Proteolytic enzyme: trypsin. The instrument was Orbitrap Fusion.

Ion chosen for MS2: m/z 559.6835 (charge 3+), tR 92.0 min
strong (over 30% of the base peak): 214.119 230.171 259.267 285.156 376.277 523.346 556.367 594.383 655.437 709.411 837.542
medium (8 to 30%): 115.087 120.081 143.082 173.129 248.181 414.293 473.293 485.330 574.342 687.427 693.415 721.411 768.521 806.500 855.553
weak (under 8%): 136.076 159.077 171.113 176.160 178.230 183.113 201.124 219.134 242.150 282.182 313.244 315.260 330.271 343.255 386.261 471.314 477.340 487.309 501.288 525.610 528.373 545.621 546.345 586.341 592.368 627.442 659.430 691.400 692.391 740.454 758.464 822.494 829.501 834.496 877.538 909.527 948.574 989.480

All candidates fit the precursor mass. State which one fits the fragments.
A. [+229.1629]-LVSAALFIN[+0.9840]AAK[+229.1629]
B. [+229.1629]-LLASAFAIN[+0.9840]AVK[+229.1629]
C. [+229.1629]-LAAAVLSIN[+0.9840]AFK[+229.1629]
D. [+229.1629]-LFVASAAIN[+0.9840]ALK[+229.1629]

Candidate C, [+229.1629]-LAAAVLSIN[+0.9840]AFK[+229.1629]. In terms of matched b and y ions, the counts are 2 for A, 2 for B, 13 for C and 2 for D.

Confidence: 0.99
Annotated peaks: y1+ at 376.277, y2+ at 523.346, y3+ at 594.383, y4+ at 709.411, y5+ at 822.494, y6+ at 909.527, b1+ at 343.255, b2+ at 414.293, b3+ at 485.330, b4+ at 556.367, b5+ at 655.437, b6+ at 768.521, b7+ at 855.553, y4-H2O+ at 691.400, b7-H2O+ at 837.542, a1+ at 315.260, a4+ at 528.373, a5+ at 627.442, internal AA-CO at 115.087, internal AA at 143.082, internal AV at 171.113, internal LS-CO at 173.129, internal LS-H2O at 183.113, internal LS at 201.124, internal AAA at 214.119, internal AAV at 242.150, imm(F) at 120.081, intact tag at 230.171